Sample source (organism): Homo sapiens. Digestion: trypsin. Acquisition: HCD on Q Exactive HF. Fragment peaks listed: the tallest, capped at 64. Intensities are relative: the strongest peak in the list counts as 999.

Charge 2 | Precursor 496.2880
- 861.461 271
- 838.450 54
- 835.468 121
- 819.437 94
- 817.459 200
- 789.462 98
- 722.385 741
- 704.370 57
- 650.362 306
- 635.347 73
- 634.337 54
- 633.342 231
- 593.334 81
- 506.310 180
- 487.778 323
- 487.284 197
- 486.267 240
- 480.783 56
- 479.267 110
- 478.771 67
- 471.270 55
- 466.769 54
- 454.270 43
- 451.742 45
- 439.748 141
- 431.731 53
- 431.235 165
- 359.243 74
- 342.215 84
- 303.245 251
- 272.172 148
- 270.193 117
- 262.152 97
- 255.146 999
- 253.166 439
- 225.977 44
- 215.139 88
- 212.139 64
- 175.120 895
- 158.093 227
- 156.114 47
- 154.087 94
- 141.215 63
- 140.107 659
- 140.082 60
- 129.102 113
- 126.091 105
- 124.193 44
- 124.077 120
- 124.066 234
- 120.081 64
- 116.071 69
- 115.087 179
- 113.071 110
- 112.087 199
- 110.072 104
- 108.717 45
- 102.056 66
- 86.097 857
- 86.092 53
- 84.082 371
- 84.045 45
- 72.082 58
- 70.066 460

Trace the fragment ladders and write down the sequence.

The uncharged mass of the precursor at m/z 496.2880 (2+) is 990.561 Da.

Stepping through the y ions from the C-terminus, beginning from water plus a proton (19.018):
y1 175.120: +156.102 = R
y? 359.243: +184.123 = possibly A + L/I (order not shown)
y? 506.310: +147.067 = F
y? 635.347: +129.037 = E
y? 722.385: +87.038 = S
Subtract the last y ion from the whole peptide (MH+): 269.18 = possibly L/I + R (order not shown)

b series from the N-terminal end, starting value H+ (1.007):
b2 270.193: +269.186 = possibly L/I + R (order not shown)
b4 486.267: +216.074 = possibly C + L/I, or D + T, or E + S (order not shown)
b5 633.342: +147.075 = F
b? 817.459: +184.117 = possibly A + L/I (order not shown)
Last b ion to whole peptide (MH+, less water): 156.10 = R

These steps get as far as [gap 269.186]SEF[gap 184.117]R, leaving the gaps open.

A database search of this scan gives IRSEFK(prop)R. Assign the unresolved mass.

The gap of 269.186 is IR, calculated 269.185.
The gap of 184.117 is K(prop), calculated 184.121.
Whole peptide: calculated 990.561 Da, measured 990.561.

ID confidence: fairly high
Matched peaks: 175.120 is y1; 359.243 is y2; 506.310 is y3; 635.347 is y4; 722.385 is y5; 439.748 is y6²⁺; 270.193 is b2; 486.267 is b4; 633.342 is b5; 817.459 is b6; 158.093 is y1-NH3; 342.215 is y2-NH3; 704.370 is y5-H2O; 861.461 is y6-NH3; 431.235 is y6-NH3²⁺; 253.166 is b2-NH3; 789.462 is a6; 487.284 is precursor-H2O²⁺; 487.778 is precursor-NH3²⁺; 84.045 is immonium E-H2O; 86.097 is immonium L/I; 102.056 is immonium E; 112.087 is immonium R-NH3; 120.081 is immonium F